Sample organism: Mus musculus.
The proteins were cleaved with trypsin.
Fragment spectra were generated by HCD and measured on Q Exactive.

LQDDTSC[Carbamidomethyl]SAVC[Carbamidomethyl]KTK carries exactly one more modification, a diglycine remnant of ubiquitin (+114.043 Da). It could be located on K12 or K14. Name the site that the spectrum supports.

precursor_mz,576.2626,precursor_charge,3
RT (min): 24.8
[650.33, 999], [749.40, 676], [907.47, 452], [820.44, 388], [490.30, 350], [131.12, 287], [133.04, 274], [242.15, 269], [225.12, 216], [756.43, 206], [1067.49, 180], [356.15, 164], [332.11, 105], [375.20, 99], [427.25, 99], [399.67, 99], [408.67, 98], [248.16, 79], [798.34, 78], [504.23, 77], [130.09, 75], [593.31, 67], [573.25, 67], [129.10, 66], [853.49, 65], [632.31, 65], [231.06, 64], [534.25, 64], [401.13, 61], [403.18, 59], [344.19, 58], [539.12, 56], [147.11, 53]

The ion evidence from y1 at 147.11 and y2 at 248.16 matches a modified K12 and not a modification on K14. The modification is on K12: LQDDTSC[Carbamidomethyl]SAVC[Carbamidomethyl]K[GG]TK.

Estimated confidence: 99%
Assigned peaks:
129.10 y1-H2O
130.09 y1-NH3
133.04 imm(C(cam))
147.11 y1
225.12 b2-NH3
231.06 int. DD
242.15 b2
248.16 y2
332.11 int. DDT
344.19 int. K[GG]T
375.20 y5(2+)
490.30 y3
534.25 y8(2+)
573.25 b5
632.31 y4-H2O
650.33 y4
749.40 y5
798.34 y13-H2O(2+)
820.44 y6
907.47 y7
1067.49 y8